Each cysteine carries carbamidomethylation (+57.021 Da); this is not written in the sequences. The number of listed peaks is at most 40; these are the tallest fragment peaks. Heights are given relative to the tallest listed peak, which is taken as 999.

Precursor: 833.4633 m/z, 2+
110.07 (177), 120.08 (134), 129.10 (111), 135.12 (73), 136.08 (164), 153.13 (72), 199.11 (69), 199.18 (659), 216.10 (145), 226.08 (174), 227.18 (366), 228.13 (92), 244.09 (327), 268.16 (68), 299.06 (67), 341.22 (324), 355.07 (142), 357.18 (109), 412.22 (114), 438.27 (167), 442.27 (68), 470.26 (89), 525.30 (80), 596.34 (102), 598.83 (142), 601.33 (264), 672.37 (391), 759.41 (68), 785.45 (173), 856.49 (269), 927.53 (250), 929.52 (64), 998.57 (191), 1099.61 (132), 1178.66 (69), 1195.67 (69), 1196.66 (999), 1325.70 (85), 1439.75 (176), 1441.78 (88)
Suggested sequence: RSEVVTLNVTEPPPK (probable)
Mods: none
Precursor error: +1.4 ppm
Bonds covered: 6 of 14
From protein: Fc receptor-like S, scavenger receptor (Fcrl2, Q91YK7)
Observed mass: 1664.912 Da
Peak annotations: {"y3": 341.22, "y4": 438.27, "b6": 672.37, "b7": 785.45, "b9": 998.57, "b10": 1099.61, "b12": 1325.70, "y1-H2O": 129.10}

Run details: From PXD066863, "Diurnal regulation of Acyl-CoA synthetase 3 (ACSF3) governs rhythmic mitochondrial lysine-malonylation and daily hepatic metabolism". Species: Mus musculus. Experimental condition: material: liver; genotype: Acsf3 knockdown (sh-Acsf3); time: 21 hour; extract: anti-malonyl-lysine antibody enrichment; spike-in: heavy SILAC liver reference mix. The digestion used trypsin. Measured on Orbitrap Exploris 480 (HCD).